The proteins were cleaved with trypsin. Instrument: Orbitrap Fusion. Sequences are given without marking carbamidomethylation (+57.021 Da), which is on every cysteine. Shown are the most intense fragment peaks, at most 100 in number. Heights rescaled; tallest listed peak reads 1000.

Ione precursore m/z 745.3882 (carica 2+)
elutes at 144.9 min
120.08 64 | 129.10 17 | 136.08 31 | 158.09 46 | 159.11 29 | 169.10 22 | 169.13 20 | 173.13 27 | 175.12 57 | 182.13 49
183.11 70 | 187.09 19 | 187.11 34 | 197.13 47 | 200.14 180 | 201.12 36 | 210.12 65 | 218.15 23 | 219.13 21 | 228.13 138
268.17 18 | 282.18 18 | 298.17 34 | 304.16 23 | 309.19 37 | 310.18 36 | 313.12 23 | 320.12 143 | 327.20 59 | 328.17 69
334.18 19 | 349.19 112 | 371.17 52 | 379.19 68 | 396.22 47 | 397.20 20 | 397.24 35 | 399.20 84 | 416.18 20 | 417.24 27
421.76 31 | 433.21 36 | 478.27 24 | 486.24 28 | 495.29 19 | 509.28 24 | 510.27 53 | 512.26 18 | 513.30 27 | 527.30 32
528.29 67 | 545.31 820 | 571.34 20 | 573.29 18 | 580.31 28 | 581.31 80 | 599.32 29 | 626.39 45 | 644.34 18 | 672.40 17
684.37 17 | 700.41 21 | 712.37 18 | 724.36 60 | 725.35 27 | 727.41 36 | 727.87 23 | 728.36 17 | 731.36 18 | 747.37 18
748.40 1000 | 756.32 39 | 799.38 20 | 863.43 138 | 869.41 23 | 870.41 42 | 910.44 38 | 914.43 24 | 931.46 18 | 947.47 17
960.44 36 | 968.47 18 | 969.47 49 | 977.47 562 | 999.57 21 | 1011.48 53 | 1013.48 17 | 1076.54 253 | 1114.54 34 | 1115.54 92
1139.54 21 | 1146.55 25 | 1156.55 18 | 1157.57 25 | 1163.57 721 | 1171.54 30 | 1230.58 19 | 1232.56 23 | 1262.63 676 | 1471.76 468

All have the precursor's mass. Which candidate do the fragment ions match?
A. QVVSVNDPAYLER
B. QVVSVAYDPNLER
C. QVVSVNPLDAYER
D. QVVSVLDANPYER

A fits best. How many b and y ions match? 13 for A, 10 for B, 10 for C and 10 for D.

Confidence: very high, 99%
Annotation: 748.40 [y(6)] | 1163.57 [y(10)] | 1262.63 [y(11)] | 977.47 [y(8)] | 1076.54 [y(9)] | 200.14 [a(2)] | 228.13 [b(2)] | 863.43 [y(7)] | 210.12 [b(2)-18] | 724.36 [b(7)-18] | 327.20 [b(3)] | 175.12 [y(1)] | 396.22 [b(4)-18] | 158.09 [y(1)-17] | 309.19 [b(3)-18] | 310.18 [b(3)-17] | 960.44 [y(8)-17] | 187.11 [internal VS] | 136.08 [Y immonium] | 159.11 [internal VS-28] | 580.31 [y(4)] | 417.24 [y(3)] | 513.30 [b(5)] | 1146.55 [y(10)-17] | 304.16 [y(2)] | 169.10 [internal PA] | 416.18 [internal SVND] | 495.29 [b(5)-18] | 731.36 [y(6)-17]